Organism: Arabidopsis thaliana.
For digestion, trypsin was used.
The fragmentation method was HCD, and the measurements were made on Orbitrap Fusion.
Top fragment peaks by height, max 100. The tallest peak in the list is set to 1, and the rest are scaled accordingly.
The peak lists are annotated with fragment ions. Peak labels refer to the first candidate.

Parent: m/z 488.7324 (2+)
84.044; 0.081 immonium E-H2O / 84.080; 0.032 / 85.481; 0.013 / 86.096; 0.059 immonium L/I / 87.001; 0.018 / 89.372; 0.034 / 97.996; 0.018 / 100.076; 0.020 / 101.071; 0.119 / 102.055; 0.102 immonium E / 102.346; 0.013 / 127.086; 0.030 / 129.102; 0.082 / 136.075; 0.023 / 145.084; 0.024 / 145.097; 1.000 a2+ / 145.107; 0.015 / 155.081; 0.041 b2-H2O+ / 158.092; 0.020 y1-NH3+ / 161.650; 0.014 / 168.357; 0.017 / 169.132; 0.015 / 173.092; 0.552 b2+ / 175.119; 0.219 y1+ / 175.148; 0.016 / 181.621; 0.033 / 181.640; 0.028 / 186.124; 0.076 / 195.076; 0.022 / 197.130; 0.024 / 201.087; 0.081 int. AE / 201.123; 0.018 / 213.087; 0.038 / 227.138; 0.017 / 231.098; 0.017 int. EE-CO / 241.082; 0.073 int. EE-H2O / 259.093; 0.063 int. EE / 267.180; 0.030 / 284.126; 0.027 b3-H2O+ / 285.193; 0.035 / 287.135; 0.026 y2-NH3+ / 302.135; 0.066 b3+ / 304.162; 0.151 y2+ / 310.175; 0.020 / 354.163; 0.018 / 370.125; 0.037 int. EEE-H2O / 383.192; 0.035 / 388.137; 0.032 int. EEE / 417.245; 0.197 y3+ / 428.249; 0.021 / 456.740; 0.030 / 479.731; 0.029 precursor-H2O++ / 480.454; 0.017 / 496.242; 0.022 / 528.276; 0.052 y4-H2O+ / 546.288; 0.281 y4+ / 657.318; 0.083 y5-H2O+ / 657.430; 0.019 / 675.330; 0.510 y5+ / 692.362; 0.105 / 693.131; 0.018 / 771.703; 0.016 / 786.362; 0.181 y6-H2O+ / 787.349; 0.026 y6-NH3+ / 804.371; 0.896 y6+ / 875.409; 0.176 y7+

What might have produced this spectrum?
TAEEELER
Conf.: firm

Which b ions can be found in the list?
b2 and b3.

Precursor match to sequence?
We calculate m/z 488.7327, so the error is -0.7 ppm.

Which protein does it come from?
ATPase GET3A (GET3A, Q949M9), residues 342 to 349 (shared; other genes: 2).

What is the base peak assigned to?
That peak, m/z 145.097, is a2+: the first 2 residues (TA), charge 1+, minus CO.